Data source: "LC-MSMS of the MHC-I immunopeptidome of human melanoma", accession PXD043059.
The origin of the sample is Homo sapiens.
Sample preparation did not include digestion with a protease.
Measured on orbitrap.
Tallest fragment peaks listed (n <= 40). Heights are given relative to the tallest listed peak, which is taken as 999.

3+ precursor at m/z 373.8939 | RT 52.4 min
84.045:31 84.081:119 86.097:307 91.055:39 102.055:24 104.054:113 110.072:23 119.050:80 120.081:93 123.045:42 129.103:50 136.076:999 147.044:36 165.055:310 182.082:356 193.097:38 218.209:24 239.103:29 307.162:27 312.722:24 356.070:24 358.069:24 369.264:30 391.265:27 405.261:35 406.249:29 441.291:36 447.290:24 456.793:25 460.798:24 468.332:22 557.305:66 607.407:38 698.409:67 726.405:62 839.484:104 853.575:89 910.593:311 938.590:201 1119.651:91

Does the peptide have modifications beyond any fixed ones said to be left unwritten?
Nope.

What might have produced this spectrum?
RVIVRIGSGY, 0.99

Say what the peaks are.
y1: 182.082
y2: 239.103
b3: 369.264
b4: 468.332
b5++: 312.722
b8++: 441.291
b9: 938.590
b2-NH3++: 120.081
b5-NH3: 607.407
b9-H2O++: 460.798
L/I immonium: 86.097
Y immonium: 136.076

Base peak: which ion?
The signal at m/z 136.076 is annotated Y immonium: the immonium ion of tyrosine.